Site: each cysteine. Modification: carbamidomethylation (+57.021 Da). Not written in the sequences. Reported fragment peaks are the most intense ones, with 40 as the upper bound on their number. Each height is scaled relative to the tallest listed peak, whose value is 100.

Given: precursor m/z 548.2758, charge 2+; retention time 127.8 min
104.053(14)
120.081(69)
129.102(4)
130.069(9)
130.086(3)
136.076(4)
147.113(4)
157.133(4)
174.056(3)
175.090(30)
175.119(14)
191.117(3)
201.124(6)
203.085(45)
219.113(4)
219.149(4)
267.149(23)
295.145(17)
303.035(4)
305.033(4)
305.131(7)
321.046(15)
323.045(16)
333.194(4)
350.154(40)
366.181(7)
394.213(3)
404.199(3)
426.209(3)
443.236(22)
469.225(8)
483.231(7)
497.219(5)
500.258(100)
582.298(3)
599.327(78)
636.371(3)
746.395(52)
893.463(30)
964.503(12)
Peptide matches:
#1 MAFFVGPGNR 99%
Modifications: none
Formula: C50H74N14O12S
Mass error: +3.6 ppm
Matched intensity: 86%
Backbone bonds with an ion: 7 of 9
From protein: Fumarylacetoacetase (FAH, P16930)
Location: 202-211
Residues the ladder does not order: P7-N9
Fragment assignments:
  104.053 imm M
  120.081 imm F
  175.090 a2
  175.119 y1
  191.117 int(AF-CO)
  203.085 b2
  219.113 int(AF)
  267.149 int(FF-CO)
  295.145 int(FF)
  350.154 b3
  366.181 int(AFF)
  394.213 int(FFV)
  426.209 y4-NH3
  443.236 y4
  469.225 a4
  483.231 y5-NH3
  497.219 b4
  500.258 y5
  582.298 y6-NH3
  599.327 y6
  746.395 y7
  893.463 y8
  964.503 y9

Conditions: This one is from Homo sapiens. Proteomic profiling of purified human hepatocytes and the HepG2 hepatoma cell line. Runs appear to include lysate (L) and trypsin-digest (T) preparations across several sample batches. Conditions of this sample: method: Q Exactive, LC-MS/MS. Acquired with HCD fragmentation.